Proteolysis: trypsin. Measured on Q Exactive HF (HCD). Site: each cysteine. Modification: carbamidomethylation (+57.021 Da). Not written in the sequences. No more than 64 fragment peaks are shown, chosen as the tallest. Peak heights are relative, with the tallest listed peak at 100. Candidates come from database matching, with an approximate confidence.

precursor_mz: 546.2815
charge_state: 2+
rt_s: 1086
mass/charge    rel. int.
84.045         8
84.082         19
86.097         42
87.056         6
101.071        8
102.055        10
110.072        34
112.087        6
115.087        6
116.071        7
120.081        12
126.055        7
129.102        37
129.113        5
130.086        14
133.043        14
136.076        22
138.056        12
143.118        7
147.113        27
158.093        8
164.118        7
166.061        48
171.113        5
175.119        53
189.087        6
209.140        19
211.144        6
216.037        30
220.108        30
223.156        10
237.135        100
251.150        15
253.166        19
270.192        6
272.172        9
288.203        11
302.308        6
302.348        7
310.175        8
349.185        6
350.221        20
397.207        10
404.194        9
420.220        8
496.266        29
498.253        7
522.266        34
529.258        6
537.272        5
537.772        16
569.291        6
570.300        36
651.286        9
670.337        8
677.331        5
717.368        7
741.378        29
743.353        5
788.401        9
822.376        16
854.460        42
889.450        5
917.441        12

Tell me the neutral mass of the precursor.
Mass (neutral) 1090.548 Da, computed as (m/z − 1.00728) × 2.

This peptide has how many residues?
A total of 9 residues.

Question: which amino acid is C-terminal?
R = arginine.

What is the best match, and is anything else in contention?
{"LRANDFAER": 0.99}

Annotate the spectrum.
84.045	imm(E-H2O)
86.097	imm(L/I)
87.056	imm(N)
102.055	imm(E)
112.087	imm(R-NH3)
120.081	imm(F)
129.113	imm(R)
158.093	y1-NH3
175.119	y1
253.166	b2-NH3
270.192	b2
522.266	y4
537.272	prec-H2O++
537.772	prec-NH3++
570.300	b5
717.368	b6
788.401	b7
822.376	y7
889.450	a8
917.441	b8
Probable co-eluting peptide: VHLATATSYK, charge 2, m/z 545.80; its peaks: y1 147.113, b2 237.135, y2 310.175, b3 350.221, y3 397.207, y4 498.253, y5 569.291, y6 670.337, y7 741.378, y8 854.460